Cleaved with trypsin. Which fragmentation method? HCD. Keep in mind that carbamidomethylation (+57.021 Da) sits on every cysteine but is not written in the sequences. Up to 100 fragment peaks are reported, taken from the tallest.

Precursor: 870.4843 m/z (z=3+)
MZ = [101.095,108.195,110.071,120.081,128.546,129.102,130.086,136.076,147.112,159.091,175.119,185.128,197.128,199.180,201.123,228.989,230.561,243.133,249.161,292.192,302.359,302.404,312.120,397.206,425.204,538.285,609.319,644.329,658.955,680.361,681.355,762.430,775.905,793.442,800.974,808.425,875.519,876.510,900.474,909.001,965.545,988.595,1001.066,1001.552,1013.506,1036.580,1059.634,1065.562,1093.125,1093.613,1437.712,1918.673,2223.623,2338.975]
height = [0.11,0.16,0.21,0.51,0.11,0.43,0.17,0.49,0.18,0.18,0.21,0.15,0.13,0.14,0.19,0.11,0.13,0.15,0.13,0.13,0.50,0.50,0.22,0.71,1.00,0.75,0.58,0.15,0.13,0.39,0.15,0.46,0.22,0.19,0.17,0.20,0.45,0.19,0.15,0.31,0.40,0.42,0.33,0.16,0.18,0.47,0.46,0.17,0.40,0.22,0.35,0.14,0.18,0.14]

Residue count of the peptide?
Residue count: 25.

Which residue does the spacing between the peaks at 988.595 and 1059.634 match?
The gap equals 71.039 and corresponds to alanine (A), which has a residue mass of 71.037.

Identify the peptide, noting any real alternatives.
(pyro)-QEALLAAISEKDANIALLELSASKK, 99%

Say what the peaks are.
129.102: y1-H2O; 130.086: y1-NH3; 147.112: y1; 185.128: internal-AL; 201.123: internal-IS; 243.133: internal-LE; 312.120: b3; 397.206: a4; 425.204: b4; 538.285: b5; 609.319: b6; 680.361: b7; 681.355: b7 isotope; 762.430: y7; 775.905: b15^2+; 793.442: b8; 800.974: y15^2+; 875.519: y8; 876.510: y8 isotope; 900.474: y17-NH3^2+; 909.001: y17^2+; 965.545: y18^2+; 988.595: y9; 1001.066: y19^2+; 1001.552: y19^2+ isotope; 1036.580: y20^2+; 1059.634: y10; 1093.125: y21^2+; 1093.613: y21^2+ isotope; 1437.712: b14

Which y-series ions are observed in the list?
y1, y7, y8, y9, y10, y15, y17, y18, y19, y20 and y21.

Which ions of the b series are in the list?
b3, b4, b5, b6, b7, b8, b14 and b15.

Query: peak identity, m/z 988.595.
m/z 988.595 represents y9, namely the last 9 residues (LLELSASKK), charge 1+.